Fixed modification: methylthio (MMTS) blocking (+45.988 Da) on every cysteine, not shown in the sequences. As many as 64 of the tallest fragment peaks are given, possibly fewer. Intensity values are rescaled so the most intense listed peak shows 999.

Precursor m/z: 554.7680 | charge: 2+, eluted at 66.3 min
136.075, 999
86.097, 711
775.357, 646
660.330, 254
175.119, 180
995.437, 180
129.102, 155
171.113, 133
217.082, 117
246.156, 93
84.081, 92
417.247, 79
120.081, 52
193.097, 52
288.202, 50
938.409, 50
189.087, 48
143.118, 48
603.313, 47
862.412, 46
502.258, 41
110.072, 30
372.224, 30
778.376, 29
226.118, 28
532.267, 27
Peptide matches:
1. LGYN(+0.98)GADEIR, probability 0.99
Modifications: deamidation on N4 | Mass error: +1.6 ppm | Intensity explained: 81% | Backbone bonds with an ion: 9 of 9 | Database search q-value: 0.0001 | Protein's organism: Saccharomyces cerevisiae | Neutral mass: 1107.521 Da
Fragment matches:
86.097 imm(L/I)
136.075 imm(Y)
143.118 a2
171.113 b2
175.119 y1
288.202 y2
417.247 y3
532.267 y4
603.313 y5
660.330 y6
775.357 y7
938.409 y8
995.437 y9

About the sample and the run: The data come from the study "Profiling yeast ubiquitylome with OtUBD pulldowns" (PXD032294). Sample organism: Saccharomyces cerevisiae. Sample details: material: whole cell lysate, affinity pulldown eluate; medium: YPD; time: mid-exponential phase. Digest: trypsin. Instrument of acquisition: Q Exactive.